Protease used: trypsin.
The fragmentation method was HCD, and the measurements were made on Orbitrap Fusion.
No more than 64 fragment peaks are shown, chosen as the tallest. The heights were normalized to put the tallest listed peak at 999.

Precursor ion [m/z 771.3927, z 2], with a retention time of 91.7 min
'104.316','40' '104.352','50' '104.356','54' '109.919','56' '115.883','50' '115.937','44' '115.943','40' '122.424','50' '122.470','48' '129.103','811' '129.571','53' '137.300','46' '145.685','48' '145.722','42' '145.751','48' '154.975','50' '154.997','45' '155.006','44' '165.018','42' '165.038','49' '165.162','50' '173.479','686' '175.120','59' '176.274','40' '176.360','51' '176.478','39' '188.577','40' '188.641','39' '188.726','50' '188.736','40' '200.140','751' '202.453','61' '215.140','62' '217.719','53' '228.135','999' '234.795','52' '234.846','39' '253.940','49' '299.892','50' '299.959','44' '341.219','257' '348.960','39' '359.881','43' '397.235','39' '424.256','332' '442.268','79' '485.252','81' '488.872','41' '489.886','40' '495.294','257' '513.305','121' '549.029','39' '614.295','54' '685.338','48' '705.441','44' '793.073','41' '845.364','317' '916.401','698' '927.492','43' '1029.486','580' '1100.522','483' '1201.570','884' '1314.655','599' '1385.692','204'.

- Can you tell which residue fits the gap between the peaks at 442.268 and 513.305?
  Between the peaks lies a gap of 71.037, matching alanine (A), for which the residue mass is 71.037.

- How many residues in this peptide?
  Residues: 13.

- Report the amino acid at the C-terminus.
  R = arginine.

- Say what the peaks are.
  175.120 (y1 +R), 485.252 (y3 +YF), 614.295 (y4 +E), 685.338 (y5 +A), 845.364 (y6 +C(+57.02)), 916.401 (y7 +A), 1029.486 (y8 +L), 1100.522 (y9 +A), 1201.570 (y10 +T), 1314.655 (y11 +L), 1385.692 (y12 +A), 228.135 (b2 +(+57.02)-VA), 341.219 (b3 +L), 442.268 (b4 +T), 513.305 (b5 +A), 424.256 (b4-H2O), 495.294 (b5-H2O), 129.103 (a1), 200.140 (a2), 215.140 (int. LT)

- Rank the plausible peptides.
  (+57.02)-VALTALAC(+57.02)AEYFR (fairly high, 85%)

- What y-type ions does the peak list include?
  y1, y3, y4, y5, y6, y7, y8, y9, y10, y11 and y12.

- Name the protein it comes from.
  ATP synthase subunit beta (atpD, Q72E04), residues 226 to 238.